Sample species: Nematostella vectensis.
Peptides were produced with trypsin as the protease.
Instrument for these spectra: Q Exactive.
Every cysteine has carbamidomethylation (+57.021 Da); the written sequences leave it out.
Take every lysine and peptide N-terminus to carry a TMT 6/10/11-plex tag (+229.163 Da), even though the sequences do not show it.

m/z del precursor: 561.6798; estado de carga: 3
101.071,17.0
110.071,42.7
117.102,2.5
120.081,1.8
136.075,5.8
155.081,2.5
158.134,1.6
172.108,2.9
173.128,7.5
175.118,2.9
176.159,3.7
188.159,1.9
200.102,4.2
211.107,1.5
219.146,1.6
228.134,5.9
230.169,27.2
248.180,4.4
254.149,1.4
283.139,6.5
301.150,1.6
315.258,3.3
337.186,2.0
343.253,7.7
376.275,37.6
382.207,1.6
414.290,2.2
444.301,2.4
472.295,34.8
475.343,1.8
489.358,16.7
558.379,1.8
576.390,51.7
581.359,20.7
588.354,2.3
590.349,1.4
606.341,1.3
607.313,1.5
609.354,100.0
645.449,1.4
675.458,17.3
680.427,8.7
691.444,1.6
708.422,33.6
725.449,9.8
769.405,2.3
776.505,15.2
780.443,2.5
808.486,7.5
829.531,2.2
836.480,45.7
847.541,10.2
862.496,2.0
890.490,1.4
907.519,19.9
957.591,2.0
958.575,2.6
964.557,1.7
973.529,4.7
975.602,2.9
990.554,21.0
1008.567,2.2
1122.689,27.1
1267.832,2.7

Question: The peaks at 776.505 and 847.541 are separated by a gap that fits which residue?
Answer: The observed gap, 71.036, agrees with the residue mass of alanine (A), 71.037.

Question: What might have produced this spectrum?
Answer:
1) LEHVQATVSLK 99%

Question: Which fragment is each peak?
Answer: b3 609.354 | y3 576.390 | b5 836.480 | immonium H 110.071 | y1 376.275 | b2 472.295 | b4 708.422 | tag ion 230.169 | b7-18 990.554 | a3 581.359 | b6 907.519 | y4 675.458 | immonium Q 101.071 | y2 489.358 | y5 776.505 | y6 847.541 | a4 680.427 | b1 343.253 | a5 808.486 | internal-QAT-18 283.139 | internal-VQ 228.134 | internal-QA 200.102 | a1 315.258 | internal-QA-28 172.108 | y7 975.602 | y7-17 958.575 | a2 444.301 | b7 1008.567 | y6-18 829.531 | y7-18 957.591 | y3-18 558.379 | internal-QAT 301.150 | b6-17 890.490